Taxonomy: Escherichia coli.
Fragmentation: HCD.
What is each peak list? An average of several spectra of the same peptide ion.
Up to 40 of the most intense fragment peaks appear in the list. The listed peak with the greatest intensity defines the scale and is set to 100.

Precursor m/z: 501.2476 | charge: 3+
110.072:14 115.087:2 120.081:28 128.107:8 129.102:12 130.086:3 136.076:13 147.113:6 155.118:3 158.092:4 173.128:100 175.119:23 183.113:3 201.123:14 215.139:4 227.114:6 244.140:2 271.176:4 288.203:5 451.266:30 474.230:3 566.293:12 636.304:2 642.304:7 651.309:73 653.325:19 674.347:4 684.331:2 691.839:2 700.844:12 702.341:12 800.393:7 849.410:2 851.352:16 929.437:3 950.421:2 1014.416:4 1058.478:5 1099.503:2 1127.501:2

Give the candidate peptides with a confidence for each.
TVSREEFSDYLR
How sure: 99%
Runners-up: none found

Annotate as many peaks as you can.
- y1, 175.119
- y2, 288.203
- y3, 451.266
- y4, 566.293
- y5, 653.325
- y6, 800.393
- y7, 929.437
- y8, 1058.478
- y10++, 651.309
- y11++, 700.844
- b2, 201.123
- b6, 702.341
- b7, 849.410
- y1-NH3, 158.092
- y2-NH3, 271.176
- y5-NH3, 636.304
- y10-H2O++, 642.304
- y11-H2O++, 691.839
- b2-H2O, 183.113
- b6-H2O, 684.331
- a2, 173.128
- a6, 674.347
- internal SR, 244.140
- imm. F, 120.081
- imm. Y, 136.076

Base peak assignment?
m/z 173.128, ion a2, the first 2 residues (TV), charge 1+, minus CO.

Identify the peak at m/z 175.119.
Identity of m/z 175.119: y1 - the last residue (R), charge 1+.